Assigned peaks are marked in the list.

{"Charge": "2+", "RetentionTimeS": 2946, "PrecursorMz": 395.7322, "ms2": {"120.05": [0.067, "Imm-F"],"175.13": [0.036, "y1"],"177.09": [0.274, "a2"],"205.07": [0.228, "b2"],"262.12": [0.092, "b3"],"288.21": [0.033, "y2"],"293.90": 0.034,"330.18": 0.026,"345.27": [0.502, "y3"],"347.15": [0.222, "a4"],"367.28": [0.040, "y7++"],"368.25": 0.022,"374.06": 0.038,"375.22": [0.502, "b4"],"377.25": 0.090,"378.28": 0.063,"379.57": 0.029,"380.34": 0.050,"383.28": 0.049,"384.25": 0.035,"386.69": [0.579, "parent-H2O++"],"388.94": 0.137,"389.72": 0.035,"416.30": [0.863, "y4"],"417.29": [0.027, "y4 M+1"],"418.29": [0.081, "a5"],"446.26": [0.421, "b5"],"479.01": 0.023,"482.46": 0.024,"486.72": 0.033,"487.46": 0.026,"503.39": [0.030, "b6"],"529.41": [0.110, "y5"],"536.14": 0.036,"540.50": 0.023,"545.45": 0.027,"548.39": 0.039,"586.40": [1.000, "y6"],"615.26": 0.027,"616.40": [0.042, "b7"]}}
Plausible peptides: {"GFGLAGLR": "99%"}
Modified residues: none
Elemental formula: C36H59N11O9
Taxon: Clostridioides difficile

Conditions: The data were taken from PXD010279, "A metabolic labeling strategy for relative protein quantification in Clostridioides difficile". The analysed material came from Clostridioides difficile 630. The sample: strain: 630Δerm; material: cells; extract: cytosolic protein fraction; medium: brain heart infusion (BHI) complex medium; time: late exponential phase; internal standard: 15N-labelled cells grown on 15N-CDCM. The proteins were cleaved with trypsin. The peptide ions were fragmented by CID; the mass spectrometer was LTQ Orbitrap Velos. Fragment tolerance: 0.5 m/z.